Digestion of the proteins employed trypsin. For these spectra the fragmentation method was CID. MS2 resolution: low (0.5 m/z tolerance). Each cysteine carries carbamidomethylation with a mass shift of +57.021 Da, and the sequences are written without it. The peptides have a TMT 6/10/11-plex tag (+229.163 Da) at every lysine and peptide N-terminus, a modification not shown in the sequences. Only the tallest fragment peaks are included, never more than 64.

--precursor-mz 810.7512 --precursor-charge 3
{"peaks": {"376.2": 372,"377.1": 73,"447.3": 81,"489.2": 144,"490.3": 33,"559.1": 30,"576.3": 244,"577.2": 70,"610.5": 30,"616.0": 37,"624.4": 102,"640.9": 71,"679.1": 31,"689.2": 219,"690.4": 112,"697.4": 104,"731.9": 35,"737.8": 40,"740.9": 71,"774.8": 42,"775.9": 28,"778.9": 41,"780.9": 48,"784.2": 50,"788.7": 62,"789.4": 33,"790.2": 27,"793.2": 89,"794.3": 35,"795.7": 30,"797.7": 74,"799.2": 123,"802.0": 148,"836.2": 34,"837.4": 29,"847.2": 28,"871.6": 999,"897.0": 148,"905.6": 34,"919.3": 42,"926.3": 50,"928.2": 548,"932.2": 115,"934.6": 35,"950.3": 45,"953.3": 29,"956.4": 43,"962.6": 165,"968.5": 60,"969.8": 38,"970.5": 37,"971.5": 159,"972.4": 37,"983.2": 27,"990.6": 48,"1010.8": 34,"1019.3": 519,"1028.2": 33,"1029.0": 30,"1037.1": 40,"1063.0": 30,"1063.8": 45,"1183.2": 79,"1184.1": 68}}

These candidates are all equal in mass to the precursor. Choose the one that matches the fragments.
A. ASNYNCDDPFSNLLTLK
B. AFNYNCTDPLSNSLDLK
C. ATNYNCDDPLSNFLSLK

Chosen: C (ATNYNCDDPLSNFLSLK). For the b and y ions, the match counts are 4 for A, 3 for B and 12 for C.

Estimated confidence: 99%
Fragment ions: 376.2: y(1), 489.2: y(2), 576.3: y(3), 689.2: y(4), 624.4: y(9)^2, 679.1: b(4), 793.2: b(5), 953.3: b(6), 697.4: b(10)^2, 797.7: b(12)^2, 871.6: b(13)^2, 928.2: b(14)^2, 971.5: b(15)^2, 962.6: b(15)-H2O^2, 377.1: y(1) M+1, 490.3: y(2) M+1, 577.2: y(3) M+1, 690.4: y(4) M+1, 794.3: b(5) M+1